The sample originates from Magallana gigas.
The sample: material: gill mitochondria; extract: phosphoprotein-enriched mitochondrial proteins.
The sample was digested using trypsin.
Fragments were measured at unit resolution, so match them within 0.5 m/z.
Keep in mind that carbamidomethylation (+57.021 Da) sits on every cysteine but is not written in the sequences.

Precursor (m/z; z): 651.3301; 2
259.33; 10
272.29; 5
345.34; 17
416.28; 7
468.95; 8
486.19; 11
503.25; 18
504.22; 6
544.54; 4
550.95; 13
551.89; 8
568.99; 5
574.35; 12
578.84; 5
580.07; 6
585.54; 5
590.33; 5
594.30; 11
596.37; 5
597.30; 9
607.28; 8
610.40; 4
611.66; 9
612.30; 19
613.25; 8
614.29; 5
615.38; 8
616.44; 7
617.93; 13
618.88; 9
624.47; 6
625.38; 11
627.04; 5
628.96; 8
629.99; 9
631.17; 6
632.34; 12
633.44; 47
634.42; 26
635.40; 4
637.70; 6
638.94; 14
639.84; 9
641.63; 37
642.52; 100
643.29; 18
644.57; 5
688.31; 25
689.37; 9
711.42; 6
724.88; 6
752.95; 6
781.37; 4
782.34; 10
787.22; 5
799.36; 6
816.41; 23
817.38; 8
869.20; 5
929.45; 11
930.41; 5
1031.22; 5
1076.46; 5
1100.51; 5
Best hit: NSGNLQNASAGLR
Conf.: secure, 99%
PTMs: none | Precursor mass error: -2.1 ppm | Explained intensity: 43% | Measured neutral mass: 1300.646 Da | Order not shown by the fragments: G3-N4, G11-R13
Matched peaks: 345.34 -> y3, 416.28 -> y4, 486.19 -> b5, 503.25 -> y5, 504.22 -> y5 M+1, 550.95 -> y11^2, 574.35 -> y6, 594.30 -> y12^2, 596.37 -> b6-H2O, 597.30 -> b6-NH3, 614.29 -> b6, 642.52 -> p-H2O^2, 688.31 -> y7, 689.37 -> y7 M+1, 781.37 -> b8-H2O, 782.34 -> b8-NH3, 816.41 -> y8, 817.38 -> y8 M+1, 929.45 -> y9, 930.41 -> y9 M+1, 1100.51 -> y11